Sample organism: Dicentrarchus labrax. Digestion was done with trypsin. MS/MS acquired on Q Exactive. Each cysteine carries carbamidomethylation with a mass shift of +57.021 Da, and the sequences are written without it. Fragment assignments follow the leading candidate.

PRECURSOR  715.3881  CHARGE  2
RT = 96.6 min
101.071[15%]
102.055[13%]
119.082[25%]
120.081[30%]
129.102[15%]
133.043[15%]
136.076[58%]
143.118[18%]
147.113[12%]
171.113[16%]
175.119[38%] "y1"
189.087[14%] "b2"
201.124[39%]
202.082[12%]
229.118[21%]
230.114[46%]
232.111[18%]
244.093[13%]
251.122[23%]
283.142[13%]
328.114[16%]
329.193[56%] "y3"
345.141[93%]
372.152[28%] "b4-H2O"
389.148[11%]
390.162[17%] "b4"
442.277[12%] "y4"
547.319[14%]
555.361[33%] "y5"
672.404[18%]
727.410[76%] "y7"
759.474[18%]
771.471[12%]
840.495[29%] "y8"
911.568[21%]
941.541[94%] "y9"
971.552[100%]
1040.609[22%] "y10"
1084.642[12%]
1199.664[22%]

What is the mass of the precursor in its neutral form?
Subtract 1.00728 from the m/z and multiply the result by 2: 1428.762 Da.

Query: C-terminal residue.
It is arginine (R).

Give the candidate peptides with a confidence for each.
{"TSNSVTIGDLLPGR": "99%"}

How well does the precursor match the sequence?
Theoretical m/z 715.3859; mass error +3.1 ppm.

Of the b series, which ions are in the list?
b2 and b4.

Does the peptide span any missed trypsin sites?
The peptide contains none.

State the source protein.
Fibronectin (fn1b, A0A8C4NUH6), residues 769 to 782.